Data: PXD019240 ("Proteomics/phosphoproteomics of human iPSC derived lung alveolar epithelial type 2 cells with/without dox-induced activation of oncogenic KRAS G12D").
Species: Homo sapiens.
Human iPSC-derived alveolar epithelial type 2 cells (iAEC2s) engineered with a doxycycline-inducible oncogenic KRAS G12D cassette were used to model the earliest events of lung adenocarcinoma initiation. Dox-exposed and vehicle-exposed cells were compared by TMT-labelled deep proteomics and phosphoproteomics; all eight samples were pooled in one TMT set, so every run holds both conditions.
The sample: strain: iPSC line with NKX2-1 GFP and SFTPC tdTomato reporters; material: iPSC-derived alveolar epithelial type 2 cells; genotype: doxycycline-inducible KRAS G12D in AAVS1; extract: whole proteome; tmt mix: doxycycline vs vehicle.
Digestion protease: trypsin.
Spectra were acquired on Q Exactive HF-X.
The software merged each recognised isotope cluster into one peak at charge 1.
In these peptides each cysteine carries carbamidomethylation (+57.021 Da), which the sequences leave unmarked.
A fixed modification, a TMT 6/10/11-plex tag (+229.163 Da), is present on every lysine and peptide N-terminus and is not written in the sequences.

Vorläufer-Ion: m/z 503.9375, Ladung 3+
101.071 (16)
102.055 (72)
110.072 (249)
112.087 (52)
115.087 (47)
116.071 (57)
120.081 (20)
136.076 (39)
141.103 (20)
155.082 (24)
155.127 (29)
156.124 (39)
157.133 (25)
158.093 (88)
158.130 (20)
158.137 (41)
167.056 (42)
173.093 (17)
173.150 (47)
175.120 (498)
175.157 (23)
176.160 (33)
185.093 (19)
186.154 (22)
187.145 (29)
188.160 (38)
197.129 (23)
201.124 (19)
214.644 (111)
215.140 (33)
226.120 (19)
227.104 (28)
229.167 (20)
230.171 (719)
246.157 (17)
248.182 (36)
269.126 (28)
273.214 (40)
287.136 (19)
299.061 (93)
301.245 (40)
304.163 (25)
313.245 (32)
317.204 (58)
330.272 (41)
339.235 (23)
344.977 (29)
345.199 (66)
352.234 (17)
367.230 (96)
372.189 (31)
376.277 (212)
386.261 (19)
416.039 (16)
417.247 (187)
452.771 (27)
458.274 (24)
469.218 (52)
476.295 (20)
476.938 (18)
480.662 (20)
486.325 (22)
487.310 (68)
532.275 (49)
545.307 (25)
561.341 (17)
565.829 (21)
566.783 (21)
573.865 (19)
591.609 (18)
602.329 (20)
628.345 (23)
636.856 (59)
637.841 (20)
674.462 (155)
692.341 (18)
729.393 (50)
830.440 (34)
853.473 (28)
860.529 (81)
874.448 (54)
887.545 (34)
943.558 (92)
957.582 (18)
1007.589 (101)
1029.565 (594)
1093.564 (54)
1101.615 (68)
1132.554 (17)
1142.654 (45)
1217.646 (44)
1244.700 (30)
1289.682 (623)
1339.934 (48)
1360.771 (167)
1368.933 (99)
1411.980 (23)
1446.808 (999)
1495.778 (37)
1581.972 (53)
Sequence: DKM[+15.9949]EDIER (prob. 99%)
Modifications: oxidation on M3 | Formula: C57[13C]8H110N14[15N]2O22S | Calculated monoisotopic mass: 1508.7910 Da | Precursor mass error: -0.2 ppm | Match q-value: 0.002 | Species: Homo sapiens | Observed mass: 1508.791 Da
Labelled peaks: 102.055 = E immonium, 112.087 = R-NH3 immonium, 158.093 = y1-NH3, 175.120 = y1, 230.171 = whole tag, 287.136 = y2-NH3, 304.163 = y2, 317.204 = a1, 345.199 = b1, 417.247 = y3, 532.275 = y4, 674.462 = a2, 1029.565 = b5-CH4SO, 1093.564 = b5, 1101.615 = y7-CH4SO, 1142.654 = b6-CH4SO